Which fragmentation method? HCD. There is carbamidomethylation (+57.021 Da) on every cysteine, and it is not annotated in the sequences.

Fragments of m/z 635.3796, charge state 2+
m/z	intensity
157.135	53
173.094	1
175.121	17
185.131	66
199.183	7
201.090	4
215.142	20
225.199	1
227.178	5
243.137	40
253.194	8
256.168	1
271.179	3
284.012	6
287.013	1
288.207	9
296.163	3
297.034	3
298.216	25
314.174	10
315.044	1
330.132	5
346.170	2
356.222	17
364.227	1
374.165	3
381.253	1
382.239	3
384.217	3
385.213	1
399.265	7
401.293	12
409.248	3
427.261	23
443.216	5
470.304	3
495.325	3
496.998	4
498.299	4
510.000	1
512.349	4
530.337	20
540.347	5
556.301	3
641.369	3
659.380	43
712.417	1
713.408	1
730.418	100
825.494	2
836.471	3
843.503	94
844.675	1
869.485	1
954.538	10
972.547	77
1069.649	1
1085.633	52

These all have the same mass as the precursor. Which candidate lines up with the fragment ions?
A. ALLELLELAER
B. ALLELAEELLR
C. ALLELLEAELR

ALLELAEELLR, candidate B.

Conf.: secure
Assigned peaks: a2 157.135, int. AE-CO 173.094, y1 175.121, b2 185.131, int. LL-CO 199.183, int. AE 201.090, int. LE-CO 215.142, int. LL 227.178, int. LE 243.137, y2-NH3 271.179, y2 288.207, int. ELA-H2O 296.163, b3 298.216, int. ELA 314.174, int. AEE 330.132, int. LLE 356.222, a4 399.265, y3 401.293, b4-H2O 409.248, b4 427.261, int. ELAE 443.216, a5 512.349, y4 530.337, b5 540.347, y5-H2O 641.369, y5 659.380, y6 730.418, y7-H2O 825.494, y7 843.503, y8-H2O 954.538, y8 972.547, y9 1085.633